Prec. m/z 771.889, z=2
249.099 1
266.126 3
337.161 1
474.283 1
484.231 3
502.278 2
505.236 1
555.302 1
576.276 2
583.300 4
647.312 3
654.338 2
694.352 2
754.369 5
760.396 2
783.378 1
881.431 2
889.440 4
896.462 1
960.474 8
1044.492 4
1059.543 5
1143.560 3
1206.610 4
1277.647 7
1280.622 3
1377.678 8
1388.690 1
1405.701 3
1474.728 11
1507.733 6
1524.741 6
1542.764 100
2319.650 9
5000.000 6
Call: HQAFVAELAANTDR 0.99
PTMs: none
Molecular formula: C66H103N21O22
Calculated mass: 1541.7587 Da
Explained intensity: 71%
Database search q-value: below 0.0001
Neutral mass: 1541.763 Da
Order not fixed by the main ion series: N11-R14
Fragment annotation:
1542.764: parent
960.474: y9
1277.647: y12
1059.543: y10
889.440: y8
583.300: b5
1206.610: y11
1405.701: y13
647.312: y6
484.231: b4
266.126: b2
760.396: y7
694.352: y13-H2O²⁺
576.276: y5
654.338: b6
337.161: b3
1388.690: y13-NH3
555.302: a5
249.099: b2-NH3
783.378: b7
896.462: b8
505.236: y4

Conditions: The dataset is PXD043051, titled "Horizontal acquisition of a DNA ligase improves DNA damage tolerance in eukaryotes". The sample is from Adineta vaga. Conditions of this sample: material: whole animal soluble protein extract. Digested with trypsin. Instrument of acquisition: timsTOF Pro.